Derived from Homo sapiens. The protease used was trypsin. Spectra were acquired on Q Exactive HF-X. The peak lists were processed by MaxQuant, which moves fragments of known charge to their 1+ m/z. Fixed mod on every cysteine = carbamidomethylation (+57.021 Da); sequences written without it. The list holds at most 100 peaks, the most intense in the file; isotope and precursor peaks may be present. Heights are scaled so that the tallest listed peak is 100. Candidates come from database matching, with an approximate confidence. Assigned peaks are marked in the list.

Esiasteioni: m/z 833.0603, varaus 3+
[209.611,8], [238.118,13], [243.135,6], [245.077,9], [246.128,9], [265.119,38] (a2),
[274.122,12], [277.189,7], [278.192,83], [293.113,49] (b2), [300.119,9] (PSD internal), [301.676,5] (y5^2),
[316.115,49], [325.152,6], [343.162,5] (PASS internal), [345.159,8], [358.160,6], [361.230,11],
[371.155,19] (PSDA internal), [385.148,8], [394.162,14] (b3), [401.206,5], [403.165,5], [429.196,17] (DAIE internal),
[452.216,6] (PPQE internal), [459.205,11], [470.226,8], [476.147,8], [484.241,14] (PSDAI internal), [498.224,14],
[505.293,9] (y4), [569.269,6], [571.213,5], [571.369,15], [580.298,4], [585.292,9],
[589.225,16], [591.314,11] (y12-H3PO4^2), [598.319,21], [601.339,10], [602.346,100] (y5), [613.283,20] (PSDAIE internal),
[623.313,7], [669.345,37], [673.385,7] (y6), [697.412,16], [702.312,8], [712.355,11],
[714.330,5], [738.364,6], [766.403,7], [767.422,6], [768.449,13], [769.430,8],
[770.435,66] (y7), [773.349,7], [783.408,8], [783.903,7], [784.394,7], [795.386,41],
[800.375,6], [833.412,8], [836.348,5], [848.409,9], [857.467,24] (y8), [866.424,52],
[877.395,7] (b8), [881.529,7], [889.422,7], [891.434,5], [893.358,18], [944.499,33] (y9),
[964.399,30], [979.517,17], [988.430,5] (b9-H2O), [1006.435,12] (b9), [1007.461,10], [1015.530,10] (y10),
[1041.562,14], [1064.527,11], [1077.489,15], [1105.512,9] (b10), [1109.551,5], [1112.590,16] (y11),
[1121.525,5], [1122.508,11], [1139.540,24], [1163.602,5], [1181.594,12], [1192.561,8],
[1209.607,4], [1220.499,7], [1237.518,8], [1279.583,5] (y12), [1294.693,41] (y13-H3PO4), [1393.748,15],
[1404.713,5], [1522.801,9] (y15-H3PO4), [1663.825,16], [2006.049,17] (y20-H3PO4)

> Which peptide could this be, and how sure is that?
YETPSDAIEVIS(+79.97)PASSPAPPQEK(+4.03), 99%

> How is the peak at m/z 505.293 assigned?
m/z 505.293 represents y4, namely the last 4 residues (PQEK), charge 1+.

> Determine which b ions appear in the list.
b2, b3, b8, b9 and b10.

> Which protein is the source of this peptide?
Nuclear receptor corepressor 1 (NCOR1, O75376), residues 1966 to 1988.